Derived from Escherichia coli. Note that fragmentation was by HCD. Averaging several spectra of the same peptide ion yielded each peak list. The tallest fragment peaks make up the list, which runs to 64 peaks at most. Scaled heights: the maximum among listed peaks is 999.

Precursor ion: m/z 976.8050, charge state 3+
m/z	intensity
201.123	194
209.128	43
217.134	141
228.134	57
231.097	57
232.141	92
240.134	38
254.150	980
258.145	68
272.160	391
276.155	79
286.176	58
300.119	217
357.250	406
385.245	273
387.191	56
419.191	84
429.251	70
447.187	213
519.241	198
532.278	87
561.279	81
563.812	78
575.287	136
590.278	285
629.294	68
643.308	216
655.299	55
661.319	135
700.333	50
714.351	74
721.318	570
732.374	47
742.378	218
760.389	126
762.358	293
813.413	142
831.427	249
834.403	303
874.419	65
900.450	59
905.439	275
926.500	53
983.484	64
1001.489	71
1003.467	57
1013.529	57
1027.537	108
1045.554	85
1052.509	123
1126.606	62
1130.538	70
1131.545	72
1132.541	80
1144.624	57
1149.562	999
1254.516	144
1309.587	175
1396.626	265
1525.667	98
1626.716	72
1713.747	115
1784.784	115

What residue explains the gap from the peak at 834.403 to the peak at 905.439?
The gap is 71.036, which matches alanine (A), residue mass 71.037.

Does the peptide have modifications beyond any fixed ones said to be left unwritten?
Yes. To be listed: carbamidomethylation on C17.

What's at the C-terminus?
K (lysine).

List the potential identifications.
VTAIPSDFITVASTESC(cam)PFAIMANEEK
Assignment confidence: high

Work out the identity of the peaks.
276.155 y2, 519.241 y4, 590.278 y5, 721.318 y6, 834.403 y7, 905.439 y8, 1052.509 y9, 1149.562 y10, 575.287 y10^2, 1309.587 y11, 655.299 y11^2, 1396.626 y12, 1525.667 y13, 1626.716 y14, 1713.747 y15, 1784.784 y16, 201.123 b2, 272.160 b3, 385.245 b4, 831.427 b8, 1045.554 b10, 1144.624 b11, 258.145 y2-H2O, 387.191 y3-H2O, 1131.545 y10-H2O, 1132.541 y10-NH3, 254.150 b3-H2O, 813.413 b8-H2O, 926.500 b9-H2O, 1027.537 b10-H2O, 1126.606 b11-H2O, 357.250 a4, 231.097 internal-TE, 286.176 internal-TAI, 300.119 internal-PSD, 429.251 internal-PFAI, 447.187 internal-PSDF, 661.319 internal-PSDFIT

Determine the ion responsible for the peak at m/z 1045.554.
The annotation at m/z 1045.554 is b10, which stands for the first 10 residues (VTAIPSDFIT), charge 1+.

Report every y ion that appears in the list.
y2, y4, y5, y6, y7, y8, y9, y10, y11, y12, y13, y14, y15 and y16.

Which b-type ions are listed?
b2, b3, b4, b8, b10 and b11.

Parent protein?
GMP synthase [glutamine-hydrolyzing] (guaA, P04079), residues 147 to 173.